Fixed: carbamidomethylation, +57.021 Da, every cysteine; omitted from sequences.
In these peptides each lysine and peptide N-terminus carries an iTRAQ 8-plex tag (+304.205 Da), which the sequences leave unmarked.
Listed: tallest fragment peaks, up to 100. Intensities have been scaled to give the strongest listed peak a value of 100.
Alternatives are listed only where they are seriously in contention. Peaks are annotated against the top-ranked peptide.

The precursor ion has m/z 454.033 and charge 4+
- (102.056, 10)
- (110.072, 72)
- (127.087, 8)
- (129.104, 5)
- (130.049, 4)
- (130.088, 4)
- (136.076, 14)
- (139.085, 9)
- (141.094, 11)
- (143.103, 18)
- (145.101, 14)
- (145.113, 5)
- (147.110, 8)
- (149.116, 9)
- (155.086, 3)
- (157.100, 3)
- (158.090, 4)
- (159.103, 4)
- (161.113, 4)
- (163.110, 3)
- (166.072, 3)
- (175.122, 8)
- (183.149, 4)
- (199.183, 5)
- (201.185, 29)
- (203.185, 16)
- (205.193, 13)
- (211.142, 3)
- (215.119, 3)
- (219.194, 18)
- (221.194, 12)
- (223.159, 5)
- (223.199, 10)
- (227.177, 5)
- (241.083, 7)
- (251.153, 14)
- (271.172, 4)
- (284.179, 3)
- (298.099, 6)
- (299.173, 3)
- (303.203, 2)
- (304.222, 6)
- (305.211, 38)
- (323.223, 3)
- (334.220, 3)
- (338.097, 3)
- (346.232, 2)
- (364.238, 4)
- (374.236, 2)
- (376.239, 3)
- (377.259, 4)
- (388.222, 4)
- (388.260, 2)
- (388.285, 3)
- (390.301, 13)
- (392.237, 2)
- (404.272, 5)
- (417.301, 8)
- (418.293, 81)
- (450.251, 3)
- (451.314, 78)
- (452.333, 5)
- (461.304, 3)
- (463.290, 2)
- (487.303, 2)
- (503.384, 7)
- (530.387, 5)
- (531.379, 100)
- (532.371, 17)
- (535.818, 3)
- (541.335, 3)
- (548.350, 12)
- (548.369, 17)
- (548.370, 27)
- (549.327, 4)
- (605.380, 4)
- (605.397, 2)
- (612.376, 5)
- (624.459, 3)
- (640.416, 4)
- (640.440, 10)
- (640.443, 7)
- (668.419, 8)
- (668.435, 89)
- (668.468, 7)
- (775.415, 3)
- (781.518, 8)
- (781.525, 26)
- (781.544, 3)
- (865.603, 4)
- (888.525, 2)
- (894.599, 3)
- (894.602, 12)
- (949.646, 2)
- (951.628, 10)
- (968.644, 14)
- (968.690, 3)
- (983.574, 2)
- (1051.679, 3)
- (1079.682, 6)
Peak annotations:
mz,ion
110.072,imm(H)
227.177,internal-LL
303.203,y3++
305.211,cleaved tag
390.301,a1+
418.293,b1+
451.314,y1+
503.384,a2+
531.379,b2+
548.370,y2+
605.397,y3+
640.443,a3+
668.435,b3+
781.525,b4+
894.602,b5+
951.628,b6+
1079.682,b7+
Leading candidate: ILHLLGQEGPK
How sure: 0.99
Other contenders: none found
PTMs: only the fixed ones | Intensity explained: 52% | Cleavages seen: 10 of 10 | Protein match: Coatomer subunit gamma (COPG1, A0ABI7WWC1) | Location: 455-465

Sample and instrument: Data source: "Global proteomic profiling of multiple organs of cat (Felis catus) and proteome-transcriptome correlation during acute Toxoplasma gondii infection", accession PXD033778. Species: Felis catus. Conditions of this sample: time: 7 days post-infection. Cleaved with trypsin. Measured on TripleTOF 5600.